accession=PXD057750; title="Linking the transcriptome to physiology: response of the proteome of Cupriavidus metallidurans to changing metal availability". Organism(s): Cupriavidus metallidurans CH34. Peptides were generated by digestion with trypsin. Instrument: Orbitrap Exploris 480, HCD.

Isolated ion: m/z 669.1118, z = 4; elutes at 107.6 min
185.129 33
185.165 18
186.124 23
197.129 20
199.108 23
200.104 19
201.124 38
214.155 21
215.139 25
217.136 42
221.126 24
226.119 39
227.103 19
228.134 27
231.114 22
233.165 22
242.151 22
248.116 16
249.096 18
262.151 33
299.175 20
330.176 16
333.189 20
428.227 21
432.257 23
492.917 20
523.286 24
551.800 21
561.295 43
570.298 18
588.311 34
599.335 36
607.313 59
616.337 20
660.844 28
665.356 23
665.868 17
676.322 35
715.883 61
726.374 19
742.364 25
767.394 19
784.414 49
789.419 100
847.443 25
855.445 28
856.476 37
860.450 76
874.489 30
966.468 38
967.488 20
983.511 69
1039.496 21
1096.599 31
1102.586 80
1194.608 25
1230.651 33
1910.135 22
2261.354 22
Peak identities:
185.13,internal-AL
200.10,internal-AQ
201.12,internal-TV
214.16,internal-QI-CO
226.12,b2-H2O
227.10,b2-NH3
228.13,internal-VQ
242.15,internal-QI
262.15,y2
333.19,y3
428.23,b8²⁺
432.26,y4
523.29,y9²⁺
551.80,y10²⁺
561.30,y5
599.34,b5
607.31,y11-NH3²⁺
665.36,y12²⁺
676.32,y6
715.88,y13²⁺
767.39,b7-NH3
784.41,b7
789.42,y7
855.45,b8
860.45,y8
983.51,b9
1096.60,b10
1102.59,y10
1230.65,y11
First choice: KDLLEANAQIFTVQGK[Carbamidomethyl]ALDEVASR - 90%
PTMs: carbamidomethylation on K16 | Precursor error: +1.8 ppm | Share of listed intensity explained: 61% | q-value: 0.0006 | From protein: Malate dehydrogenase (mdh, Q1LKG0) | Species: Cupriavidus metallidurans | Measured neutral mass: 2672.418 Da | Order taken from the database: K1-E5, A6-N7, S23-R24